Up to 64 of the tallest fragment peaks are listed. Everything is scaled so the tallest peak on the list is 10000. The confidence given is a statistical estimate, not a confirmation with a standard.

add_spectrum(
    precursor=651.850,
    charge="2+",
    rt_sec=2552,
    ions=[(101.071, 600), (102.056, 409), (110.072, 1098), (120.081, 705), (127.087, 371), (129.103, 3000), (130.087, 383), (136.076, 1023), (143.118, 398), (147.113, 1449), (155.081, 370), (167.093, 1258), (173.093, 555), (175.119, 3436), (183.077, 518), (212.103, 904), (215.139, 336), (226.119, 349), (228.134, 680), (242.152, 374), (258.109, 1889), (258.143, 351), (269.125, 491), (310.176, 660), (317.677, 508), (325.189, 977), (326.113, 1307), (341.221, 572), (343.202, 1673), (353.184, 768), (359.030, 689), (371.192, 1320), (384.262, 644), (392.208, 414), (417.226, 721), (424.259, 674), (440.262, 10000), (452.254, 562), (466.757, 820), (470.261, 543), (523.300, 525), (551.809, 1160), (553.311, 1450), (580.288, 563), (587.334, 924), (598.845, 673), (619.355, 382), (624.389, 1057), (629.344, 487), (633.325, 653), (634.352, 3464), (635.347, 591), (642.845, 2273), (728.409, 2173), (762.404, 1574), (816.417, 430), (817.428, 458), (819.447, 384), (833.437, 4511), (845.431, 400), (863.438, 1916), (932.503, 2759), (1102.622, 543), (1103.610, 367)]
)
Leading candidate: EAGLVAQH(+57.02)PPAR
Certainty: 90%
Not ruled out: nothing close
Mods: carbamidomethylation on H8; Chemical formula: C56H91N19O17; Bond coverage: 9 of 11; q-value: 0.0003; Taxon: Homo sapiens; Precursor neutral mass: 1301.685 Da; Order taken from the database: P9-A11
Fragment annotation: 101.071 immonium Q, 102.056 a1, 110.072 immonium H, 173.093 a2, 175.119 y1, 183.077 b2-H2O, 242.152 int. AGL, 258.109 b3, 341.221 int. AGLV, 353.184 b4-H2O, 371.192 b4, 417.226 y7 2+, 440.262 y4, 452.254 b5-H2O, 466.757 y8 2+, 470.261 b5, 523.300 y9 2+, 551.809 y10 2+, 587.334 y11 2+, 634.352 y5, 642.845 precursor-H2O 2+, 762.404 y6, 816.417 y7-NH3, 833.437 y7, 845.431 b8-H2O, 863.438 b8, 932.503 y8, 1102.622 y10

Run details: Source species: Homo sapiens. Recorded for this sample: material: anti-Flag immunoprecipitate from whole-cell lysate; extract: Flag affinity pull-down, SDS-PAGE gel bands. Enzyme: trypsin. Setup: Q Exactive HF, HCD.